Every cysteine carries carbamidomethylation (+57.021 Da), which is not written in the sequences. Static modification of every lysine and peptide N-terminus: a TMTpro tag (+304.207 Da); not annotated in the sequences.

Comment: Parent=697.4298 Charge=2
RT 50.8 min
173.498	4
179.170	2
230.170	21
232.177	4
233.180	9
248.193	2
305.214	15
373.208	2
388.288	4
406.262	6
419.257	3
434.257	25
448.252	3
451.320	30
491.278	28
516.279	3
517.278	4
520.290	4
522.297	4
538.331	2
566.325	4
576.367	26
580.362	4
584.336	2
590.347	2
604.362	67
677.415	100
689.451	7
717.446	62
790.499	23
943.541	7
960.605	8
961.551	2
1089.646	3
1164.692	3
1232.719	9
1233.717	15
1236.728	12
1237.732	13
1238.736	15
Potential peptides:
* EGILPEK | secure, 99%
Mods: only the fixed ones; Error: -1.7 ppm; Share of listed intensity explained: 73%; Backbone bonds with an ion: 6 of 6; Source protein: Alpha-endosulfine (Ensa, P60841); Stretches of unproven order: none
Peaks accounted for: 305.214 intact tag | 406.262 a1 | 434.257 b1 | 451.320 y1 | 491.278 b2 | 576.367 a3 | 580.362 y2 | 604.362 b3 | 677.415 y3 | 689.451 a4 | 717.446 b4 | 790.499 y4 | 943.541 b6 | 960.605 y6

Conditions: Species: Rattus norvegicus. Conditions of this sample: material: whole brain. Cleaved with trypsin. Mass spectrometer Orbitrap Fusion, fragmentation HCD.